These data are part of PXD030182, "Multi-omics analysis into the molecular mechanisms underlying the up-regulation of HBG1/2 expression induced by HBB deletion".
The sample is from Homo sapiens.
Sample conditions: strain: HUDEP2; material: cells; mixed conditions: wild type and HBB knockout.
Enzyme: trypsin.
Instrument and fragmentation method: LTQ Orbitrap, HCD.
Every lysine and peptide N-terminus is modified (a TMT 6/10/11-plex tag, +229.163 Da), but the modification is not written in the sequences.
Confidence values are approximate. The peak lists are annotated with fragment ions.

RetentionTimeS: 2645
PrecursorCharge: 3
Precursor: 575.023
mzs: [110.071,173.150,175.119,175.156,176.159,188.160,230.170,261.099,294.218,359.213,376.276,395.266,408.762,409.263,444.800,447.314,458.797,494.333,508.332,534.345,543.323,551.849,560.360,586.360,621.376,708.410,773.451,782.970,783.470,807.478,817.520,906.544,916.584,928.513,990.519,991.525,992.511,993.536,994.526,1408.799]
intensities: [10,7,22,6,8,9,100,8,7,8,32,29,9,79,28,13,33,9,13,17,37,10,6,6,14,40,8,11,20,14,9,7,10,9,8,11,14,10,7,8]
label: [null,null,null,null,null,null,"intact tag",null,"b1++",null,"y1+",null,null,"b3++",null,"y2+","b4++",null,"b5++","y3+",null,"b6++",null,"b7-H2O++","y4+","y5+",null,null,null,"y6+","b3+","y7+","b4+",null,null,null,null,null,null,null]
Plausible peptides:
1. KTEVVSSSAK 0.99
Bonds covered: 8 of 9 | Protein: Deubiquitinating protein VCPIP1 (VCPIP1, Q96JH7) | Location: 1140-1149 | Taxon: Homo sapiens